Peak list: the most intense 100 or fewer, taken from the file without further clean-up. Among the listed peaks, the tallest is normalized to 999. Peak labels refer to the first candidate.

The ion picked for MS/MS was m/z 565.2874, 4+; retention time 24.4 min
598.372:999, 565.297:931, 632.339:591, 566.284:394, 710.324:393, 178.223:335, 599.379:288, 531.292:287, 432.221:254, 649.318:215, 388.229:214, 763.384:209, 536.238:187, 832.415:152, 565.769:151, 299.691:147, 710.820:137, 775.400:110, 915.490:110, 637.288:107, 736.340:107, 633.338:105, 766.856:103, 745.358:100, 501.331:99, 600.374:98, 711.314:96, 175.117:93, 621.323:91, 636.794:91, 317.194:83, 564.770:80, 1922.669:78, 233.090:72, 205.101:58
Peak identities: 175.117 = y1; 388.229 = y3; 598.372 = y5; 299.691 = y5++; 536.238 = b4; 649.318 = b5; 736.340 = b6; 636.794 = b11++; 710.324 = b12++; 766.856 = b13++; 621.323 = a5; 599.379 = y5 13C; 710.820 = b12++ 13C
Match: KYEDISPTSHNM[Oxidation]LQPLVNR (0.99)
Modified residues: oxidation on M12 | Chemical formula: C97H156N28O32S | Share of listed intensity explained: 41% | Bonds covered: 9 of 18 | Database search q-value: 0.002 | Protein match: Uncharacterized protein (I4F81_004902, A0ACC3BWU7) | Residues: 64-82 | Stretches of unproven order: K1-D4, P7-N11, P15-L16, V17-N18

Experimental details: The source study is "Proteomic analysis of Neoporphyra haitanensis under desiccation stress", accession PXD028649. The biological source of the sample is Pyropia haitanensis. Recorded for this sample: material: thalli; treatment: desiccation to 5% relative water content. Protease for the digest: trypsin. Spectra were recorded on Orbitrap Fusion Lumos using HCD fragmentation.